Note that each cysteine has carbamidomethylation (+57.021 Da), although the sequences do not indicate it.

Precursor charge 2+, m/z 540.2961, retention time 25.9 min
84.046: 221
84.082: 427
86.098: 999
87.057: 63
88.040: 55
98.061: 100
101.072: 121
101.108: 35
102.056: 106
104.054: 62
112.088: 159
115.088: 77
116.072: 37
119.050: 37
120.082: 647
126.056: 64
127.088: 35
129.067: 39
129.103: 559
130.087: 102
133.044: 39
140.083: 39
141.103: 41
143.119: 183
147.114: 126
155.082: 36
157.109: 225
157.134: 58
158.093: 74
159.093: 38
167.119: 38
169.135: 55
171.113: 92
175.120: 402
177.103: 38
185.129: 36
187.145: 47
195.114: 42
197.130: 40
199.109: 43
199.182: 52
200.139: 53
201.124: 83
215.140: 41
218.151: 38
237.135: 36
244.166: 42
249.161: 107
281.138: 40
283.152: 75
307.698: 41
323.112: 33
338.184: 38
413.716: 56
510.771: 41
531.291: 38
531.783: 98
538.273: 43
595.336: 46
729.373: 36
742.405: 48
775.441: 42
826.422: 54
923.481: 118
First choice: RPPPFFYR
Confidence: very strong
Also possible: none in contention
Theoretical neutral mass: 1078.5712 Da; Mass error: +5.9 ppm; Share of listed intensity explained: 30%; Order not shown by the fragments: P4-F5
Matched peaks:
* 112.088 = imm. R-NH3
* 120.082 = imm. F
* 157.109 = y1-H2O
* 158.093 = y1-NH3
* 175.120 = y1
* 237.135 = b2-NH3
* 338.184 = y2
* 413.716 = y6++
* 531.291 = precursor-H2O++
* 531.783 = precursor-NH3++
* 595.336 = b5
* 729.373 = y5
* 742.405 = b6
* 826.422 = y6
* 923.481 = y7

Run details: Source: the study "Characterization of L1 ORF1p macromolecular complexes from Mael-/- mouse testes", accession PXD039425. Sample source (organism): Mus musculus. Conditions of this sample: strain: C57BL/6; material: testis extract; genotype: Mael knockout; time: 3 months of age; treatment: anti-ORF1p immunoprecipitation; rnase treatment: none. Enzymatic digestion was performed using trypsin. The instrument in this experiment was Q Exactive; ions were fragmented by HCD.